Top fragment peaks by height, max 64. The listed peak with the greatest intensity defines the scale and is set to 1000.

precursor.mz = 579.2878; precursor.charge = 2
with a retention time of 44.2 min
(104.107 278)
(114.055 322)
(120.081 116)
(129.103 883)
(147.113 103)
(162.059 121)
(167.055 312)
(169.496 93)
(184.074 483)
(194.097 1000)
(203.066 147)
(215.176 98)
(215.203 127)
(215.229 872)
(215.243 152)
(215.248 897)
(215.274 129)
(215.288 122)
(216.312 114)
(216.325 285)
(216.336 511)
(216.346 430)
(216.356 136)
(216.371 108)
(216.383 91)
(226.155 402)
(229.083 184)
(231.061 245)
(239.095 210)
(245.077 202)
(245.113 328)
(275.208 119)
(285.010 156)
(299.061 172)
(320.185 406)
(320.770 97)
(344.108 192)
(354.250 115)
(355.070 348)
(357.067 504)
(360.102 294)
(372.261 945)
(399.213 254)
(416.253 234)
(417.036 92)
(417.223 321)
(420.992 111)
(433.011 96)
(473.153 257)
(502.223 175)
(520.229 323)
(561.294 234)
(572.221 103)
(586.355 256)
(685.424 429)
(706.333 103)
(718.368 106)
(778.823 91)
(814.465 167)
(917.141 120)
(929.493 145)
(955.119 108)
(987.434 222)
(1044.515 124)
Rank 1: (+42.01)-ADDEVVDPKK
Reliability: almost certain
Mods: acetylation on the N-terminus | Chemical formula: C49H80N12O20 | Explained intensity: 26% | Backbone bonds with an ion: 8 of 9 | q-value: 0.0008 | Observed mass: 1156.561 Da | Stretches of unproven order: V6-D7
Assignments:
(104.107 278) ?
(114.055 322) b1+
(120.081 116) ?
(129.103 883) y1-H2O+
(147.113 103) y1+
(162.059 121) ?
(167.055 312) ?
(169.496 93) ?
(184.074 483) ?
(194.097 1000) ?
(203.066 147) ?
(215.176 98) ?
(215.203 127) ?
(215.229 872) ?
(215.243 152) ?
(215.248 897) ?
(215.274 129) ?
(215.288 122) ?
(216.312 114) ?
(216.325 285) ?
(216.336 511) ?
(216.346 430) ?
(216.356 136) ?
(216.371 108) ?
(216.383 91) ?
(226.155 402) ?
(229.083 184) b2+
(231.061 245) ?
(239.095 210) ?
(245.077 202) ?
(245.113 328) ?
(275.208 119) y2+
(285.010 156) ?
(299.061 172) ?
(320.185 406) ?
(320.770 97) ?
(344.108 192) b3+
(354.250 115) y3-H2O+
(355.070 348) ?
(357.067 504) ?
(360.102 294) ?
(372.261 945) y3+
(399.213 254) ?
(416.253 234) ?
(417.036 92) ?
(417.223 321) ?
(420.992 111) ?
(433.011 96) ?
(473.153 257) b4+
(502.223 175) ?
(520.229 323) ?
(561.294 234) ?
(572.221 103) b5+
(586.355 256) y5+
(685.424 429) y6+
(706.333 103) ?
(718.368 106) ?
(778.823 91) ?
(814.465 167) y7+
(917.141 120) ?
(929.493 145) y8+
(955.119 108) ?
(987.434 222) ?
(1044.515 124) y9+

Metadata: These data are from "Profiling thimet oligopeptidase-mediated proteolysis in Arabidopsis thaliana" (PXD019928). The sample is from Arabidopsis thaliana. Sample details: strain: Col-0; material: leaf (rosette); genotype: wild type; time: 6 weeks; extract: TCA/acetone extract, SCX peptide enrichment. enzyme=trypsin. The measurements were made on Q Exactive HF-X.